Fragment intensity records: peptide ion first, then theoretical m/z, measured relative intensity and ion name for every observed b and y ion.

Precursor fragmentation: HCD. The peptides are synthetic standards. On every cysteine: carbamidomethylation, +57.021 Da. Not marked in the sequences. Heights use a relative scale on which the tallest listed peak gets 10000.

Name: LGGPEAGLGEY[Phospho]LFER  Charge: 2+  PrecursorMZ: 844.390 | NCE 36
171.113 | 300 b2
175.119 | 2900 y1
228.134 | 300 b3
304.162 | 800 y2
451.230 | 1000 y3
525.267 | 300 b6
564.314 | 800 y4
582.288 | 400 b7
730.826 | 300 y12^2+
807.344 | 1899 y5
936.386 | 1300 y6
993.408 | 10000 y7
1106.492 | 3101 y8
1163.513 | 9302 y9
1234.550 | 4199 y10
1363.593 | 400 y11

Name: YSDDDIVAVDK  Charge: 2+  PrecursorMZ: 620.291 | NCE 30
147.113 | 800 y1
251.103 | 4600 b2
262.140 | 3999 y2
361.208 | 2200 y3
366.130 | 800 b3
432.245 | 5400 y4
481.157 | 700 b4
531.314 | 3701 y5
596.183 | 900 b5
644.398 | 2200 y6
709.268 | 400 b6
759.425 | 2400 y7
874.452 | 2700 y8
989.479 | 10000 y9
1076.511 | 9302 y10

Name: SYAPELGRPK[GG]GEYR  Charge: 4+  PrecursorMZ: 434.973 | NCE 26
175.119 | 100 y1
251.103 | 2600 b2
322.140 | 900 b3
338.182 | 900 y2
397.219 | 300 y9^3+
419.193 | 500 b4
432.222 | 500 y6^2+
472.585 | 10000 y11^3+
496.264 | 2400 y12^3+
510.273 | 600 y7^2+
524.246 | 300 y4
538.783 | 7202 y8^2+
548.235 | 600 b5
595.325 | 5698 y9^2+
659.847 | 4199 y10^2+
700.352 | 300 b12^2+
708.373 | 1600 y11^2+
863.437 | 100 y6